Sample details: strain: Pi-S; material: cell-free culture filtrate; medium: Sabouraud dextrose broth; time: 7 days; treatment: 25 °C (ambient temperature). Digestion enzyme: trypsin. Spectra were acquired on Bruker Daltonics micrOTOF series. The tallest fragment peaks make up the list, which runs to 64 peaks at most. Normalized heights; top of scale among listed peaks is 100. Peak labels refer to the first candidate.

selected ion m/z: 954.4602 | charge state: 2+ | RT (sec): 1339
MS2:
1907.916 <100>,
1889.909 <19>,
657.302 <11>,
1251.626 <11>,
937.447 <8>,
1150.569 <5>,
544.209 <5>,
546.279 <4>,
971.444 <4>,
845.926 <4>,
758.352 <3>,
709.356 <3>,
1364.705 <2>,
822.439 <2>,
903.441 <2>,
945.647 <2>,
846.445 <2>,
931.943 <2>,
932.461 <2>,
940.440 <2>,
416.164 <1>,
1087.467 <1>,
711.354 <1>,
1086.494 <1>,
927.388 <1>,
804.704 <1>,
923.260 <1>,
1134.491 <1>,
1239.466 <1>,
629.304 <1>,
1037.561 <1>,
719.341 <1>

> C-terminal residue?
That is lysine (K).

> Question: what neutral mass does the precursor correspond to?
Neutral mass = 2 × (m/z − 1.00728) = 1906.906 Da.

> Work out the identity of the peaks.
546.279  y5
709.356  y6
822.439  y7
937.447  y8
1150.569  y10
1251.626  y11
1364.705  y12
845.926  y15++
416.164  b3
544.209  b4
657.302  b5
758.352  b6
971.444  b8
1086.494  b9
629.304  a5
1907.916  precursor

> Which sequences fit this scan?
[Carbamidomethyl]-C[Carbamidomethyl]PTQLTNVDLYGNDIK
Confidence: 90%